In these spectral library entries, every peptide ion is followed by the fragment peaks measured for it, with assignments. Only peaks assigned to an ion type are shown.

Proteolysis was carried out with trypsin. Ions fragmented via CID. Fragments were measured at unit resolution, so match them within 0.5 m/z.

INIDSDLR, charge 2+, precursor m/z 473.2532
211.1	84	b2-NH3
228.1	402	b2
288.2	379	y2
341.3	146	b3
359.8	61	y6^2
403.3	54	y3
428.4	55	a4
439.3	111	b4-NH3
464.6	547	precursor-H2O^2
490.3	237	y4
491.4	64	y4 iso1
605.4	714	y5
606.4	172	y5 iso1
658.4	208	b6
659.5	69	b6 iso1
718.5	999	y6
719.6	296	y6 iso1
832.5	196	y7
833.6	52	y7 iso1
Estimated confidence: 99%